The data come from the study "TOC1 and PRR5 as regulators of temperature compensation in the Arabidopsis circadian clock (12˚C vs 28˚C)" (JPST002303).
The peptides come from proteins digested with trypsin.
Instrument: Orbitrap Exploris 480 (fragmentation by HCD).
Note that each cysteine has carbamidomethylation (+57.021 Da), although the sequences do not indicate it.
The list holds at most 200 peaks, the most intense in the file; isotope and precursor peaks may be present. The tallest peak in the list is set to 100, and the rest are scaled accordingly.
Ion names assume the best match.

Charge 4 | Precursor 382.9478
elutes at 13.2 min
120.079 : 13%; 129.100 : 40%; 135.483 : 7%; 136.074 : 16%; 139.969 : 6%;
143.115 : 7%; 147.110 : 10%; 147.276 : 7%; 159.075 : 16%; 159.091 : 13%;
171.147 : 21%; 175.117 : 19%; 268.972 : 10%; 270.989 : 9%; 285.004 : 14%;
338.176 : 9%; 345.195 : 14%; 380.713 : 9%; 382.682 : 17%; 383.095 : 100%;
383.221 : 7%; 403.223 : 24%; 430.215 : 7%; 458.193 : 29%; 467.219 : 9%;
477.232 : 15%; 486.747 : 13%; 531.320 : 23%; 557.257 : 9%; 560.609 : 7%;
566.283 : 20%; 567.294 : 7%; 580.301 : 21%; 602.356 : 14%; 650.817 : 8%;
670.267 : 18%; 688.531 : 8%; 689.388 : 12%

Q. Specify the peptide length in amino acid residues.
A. 14 residues long.

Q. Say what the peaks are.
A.
- 175.117: y1 +R
- 403.223: y3 +LD
- 531.320: y4 +K
- 602.356: y5 +A
- 689.388: y6 +S
- 345.195: y6^2
- 380.713: y7^2 +A
- 486.747: y9^2 +PD
- 477.232: y13^3
- 557.257: b5
- 143.115: a2
- 458.193: int(ARDD)

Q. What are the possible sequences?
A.
#1 VARDDPDASAKLDR: 0.99

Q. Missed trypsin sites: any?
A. 2, C-terminal to R3 and K11.

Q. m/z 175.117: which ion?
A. The peak at m/z 175.117 belongs to y1, i.e. the last residue (R), charge 1+.

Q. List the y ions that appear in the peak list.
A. y1, y3, y4, y5, y6, y7, y9 and y13.

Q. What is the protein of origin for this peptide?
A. Protein REDUCED CHLOROPLAST COVERAGE 2 (REC2, F4JKH6), residues 426 to 439 (not unique: other genes encoding it, 4).